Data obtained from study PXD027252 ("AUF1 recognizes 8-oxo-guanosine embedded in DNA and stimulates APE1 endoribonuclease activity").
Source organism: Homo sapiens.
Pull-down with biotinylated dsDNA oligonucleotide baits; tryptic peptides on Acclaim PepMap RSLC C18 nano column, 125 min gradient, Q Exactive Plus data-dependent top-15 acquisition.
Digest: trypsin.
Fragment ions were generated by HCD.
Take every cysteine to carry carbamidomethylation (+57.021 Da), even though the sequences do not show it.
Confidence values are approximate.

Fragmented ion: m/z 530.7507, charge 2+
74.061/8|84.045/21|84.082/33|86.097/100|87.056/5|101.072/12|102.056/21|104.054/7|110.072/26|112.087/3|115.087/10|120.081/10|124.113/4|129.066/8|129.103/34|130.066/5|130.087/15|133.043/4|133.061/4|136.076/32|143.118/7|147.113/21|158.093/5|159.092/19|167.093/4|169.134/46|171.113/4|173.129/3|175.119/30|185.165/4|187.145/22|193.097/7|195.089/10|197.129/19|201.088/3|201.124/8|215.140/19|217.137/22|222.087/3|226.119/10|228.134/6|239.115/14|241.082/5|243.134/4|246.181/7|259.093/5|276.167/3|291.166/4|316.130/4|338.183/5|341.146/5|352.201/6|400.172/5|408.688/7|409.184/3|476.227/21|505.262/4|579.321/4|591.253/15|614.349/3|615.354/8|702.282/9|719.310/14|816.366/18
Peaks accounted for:
immonium Q-17: 84.05
immonium L/I: 86.10
immonium Q: 101.07
immonium M: 104.05
immonium R-17: 112.09
y1-17: 158.09
immonium W: 159.09
y1: 175.12
a2: 217.14
int(PQD): 341.15
y6-17^2+: 400.17
y6^2+: 408.69
y3: 476.23
y4: 591.25
y5-17: 702.28
y5: 719.31
y6: 816.37
Sequence: LMPQDWDR
Confidence: 99%
Modified residues: none | Chemical formula: C46H69N13O14S | Calculated mass: 1059.4808 Da | Explained intensity: 39% | Bond coverage: 5 of 7 | Protein match: Parafibromin (CDC73, Q6P1J9) | Protein's organism: Homo sapiens | Neutral mass: 1059.487 Da